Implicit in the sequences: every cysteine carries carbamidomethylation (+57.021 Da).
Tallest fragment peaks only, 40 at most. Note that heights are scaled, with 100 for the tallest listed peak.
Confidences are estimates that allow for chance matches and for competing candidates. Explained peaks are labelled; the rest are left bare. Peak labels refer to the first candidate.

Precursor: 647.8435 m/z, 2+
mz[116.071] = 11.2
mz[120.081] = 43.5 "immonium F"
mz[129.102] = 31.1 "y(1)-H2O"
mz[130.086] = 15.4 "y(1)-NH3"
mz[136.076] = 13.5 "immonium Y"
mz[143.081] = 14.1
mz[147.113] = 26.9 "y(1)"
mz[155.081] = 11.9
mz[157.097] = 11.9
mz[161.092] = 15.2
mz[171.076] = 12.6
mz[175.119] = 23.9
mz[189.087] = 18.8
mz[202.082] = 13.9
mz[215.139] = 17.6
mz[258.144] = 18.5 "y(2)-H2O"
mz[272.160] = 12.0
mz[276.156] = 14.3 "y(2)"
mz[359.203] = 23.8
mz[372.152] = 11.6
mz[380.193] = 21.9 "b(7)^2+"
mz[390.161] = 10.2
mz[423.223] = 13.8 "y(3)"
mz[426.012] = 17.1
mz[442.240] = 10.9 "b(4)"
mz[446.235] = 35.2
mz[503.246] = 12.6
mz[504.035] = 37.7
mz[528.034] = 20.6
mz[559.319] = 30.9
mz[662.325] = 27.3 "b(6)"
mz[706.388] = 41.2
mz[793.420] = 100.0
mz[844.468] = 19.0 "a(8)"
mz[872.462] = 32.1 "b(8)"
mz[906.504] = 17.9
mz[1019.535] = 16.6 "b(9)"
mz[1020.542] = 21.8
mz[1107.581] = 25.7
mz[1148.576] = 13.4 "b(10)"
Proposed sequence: GRLDGYPLFEK
Match confidence: confident, 99%
Modified residues: none; Formula: C60H91N15O17; Theoretical neutral mass: 1293.6717 Da; Precursor mass error: +0.5 ppm; Bonds covered: 6 of 10; Source protein: Glycerol-3-phosphate dehydrogenase [NAD(+)] (A0A0F7SKH5); Location: 429-439; Measured neutral mass: 1293.672 Da

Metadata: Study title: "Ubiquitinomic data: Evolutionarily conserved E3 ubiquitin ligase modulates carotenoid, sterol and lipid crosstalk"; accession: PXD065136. This sample is of Phaffia rhodozyma origin. Recorded for this sample: strain: CBS 6938; material: cells; time: 12 h culture; extract: K-ε-GG ubiquitin remnant peptide enrichment. The enzyme used for digestion was trypsin. Recorded with HCD fragmentation (instrument: Q Exactive HF-X).